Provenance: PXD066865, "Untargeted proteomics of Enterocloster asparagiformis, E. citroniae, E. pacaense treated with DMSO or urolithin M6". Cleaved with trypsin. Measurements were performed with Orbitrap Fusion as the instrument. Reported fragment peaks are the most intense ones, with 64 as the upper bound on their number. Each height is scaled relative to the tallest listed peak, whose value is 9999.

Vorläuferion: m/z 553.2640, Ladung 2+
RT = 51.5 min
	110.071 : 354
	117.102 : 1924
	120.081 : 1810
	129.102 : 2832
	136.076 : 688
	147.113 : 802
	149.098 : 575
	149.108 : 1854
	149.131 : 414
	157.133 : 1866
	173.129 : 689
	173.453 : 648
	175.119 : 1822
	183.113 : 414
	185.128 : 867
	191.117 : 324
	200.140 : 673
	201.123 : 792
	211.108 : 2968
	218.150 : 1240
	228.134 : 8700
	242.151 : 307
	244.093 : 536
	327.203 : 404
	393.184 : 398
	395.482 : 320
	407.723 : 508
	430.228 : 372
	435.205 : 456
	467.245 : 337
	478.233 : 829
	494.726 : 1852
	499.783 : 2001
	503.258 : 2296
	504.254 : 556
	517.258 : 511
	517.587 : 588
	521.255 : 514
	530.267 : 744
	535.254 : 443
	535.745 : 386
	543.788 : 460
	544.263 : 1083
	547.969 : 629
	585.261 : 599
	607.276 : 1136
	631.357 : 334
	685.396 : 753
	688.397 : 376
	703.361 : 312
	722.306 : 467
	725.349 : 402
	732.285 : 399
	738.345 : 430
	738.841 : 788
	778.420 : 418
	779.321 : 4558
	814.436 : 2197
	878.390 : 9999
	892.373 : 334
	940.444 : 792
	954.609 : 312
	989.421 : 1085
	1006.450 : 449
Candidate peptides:
1. VQVGDEMEAK	99%
Calculated monoisotopic mass: 1104.5121 Da | Share of listed intensity explained: 53% | Cleavages seen: 8 of 9 | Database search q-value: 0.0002 | Source protein: 4-hydroxy-3-methylbut-2-enyl diphosphate reductase (ispH, C0D1C6) | Location: 355-364
Fragment assignments:
y1	147.113
y2	218.150
y4	478.233
y5	607.276
y6	722.306
y7	779.321
y8	878.390
y9	1006.450
b2	228.134
b3	327.203
y1-H2O	129.102
y2-NH3	201.123
y9-NH3	989.421
y9-H2O^2	494.726
b2-NH3	211.108
a2	200.140
precursor-H2O^2	544.263